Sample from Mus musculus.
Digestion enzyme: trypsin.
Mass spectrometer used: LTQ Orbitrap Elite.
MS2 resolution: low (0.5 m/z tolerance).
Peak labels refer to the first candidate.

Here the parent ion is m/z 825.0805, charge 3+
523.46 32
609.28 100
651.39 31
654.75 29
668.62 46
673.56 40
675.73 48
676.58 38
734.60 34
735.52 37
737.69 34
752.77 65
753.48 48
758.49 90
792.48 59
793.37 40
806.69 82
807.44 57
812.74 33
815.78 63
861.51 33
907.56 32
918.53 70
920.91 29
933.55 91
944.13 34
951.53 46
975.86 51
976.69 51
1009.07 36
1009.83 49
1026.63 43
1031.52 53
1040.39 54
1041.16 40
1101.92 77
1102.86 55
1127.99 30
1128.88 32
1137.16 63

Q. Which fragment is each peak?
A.
523.46  y4
651.39  y5
668.62  b12²⁺
758.49  y12²⁺ or y19³⁺
861.51  b15²⁺
951.53  y15²⁺
975.86  b17²⁺
1009.07  y16²⁺
1040.39  b18²⁺
1101.92  y18²⁺
1127.99  y19-H2O²⁺
1137.16  y19²⁺

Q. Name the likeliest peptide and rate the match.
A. SLAGQDQEEQK(+8.01)LEQETQQPLR(+10.01)
How sure: firm, 99%
Could also be: none in contention

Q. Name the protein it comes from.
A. Nestin (Nes, Q6P5H2), residues 1032 to 1052.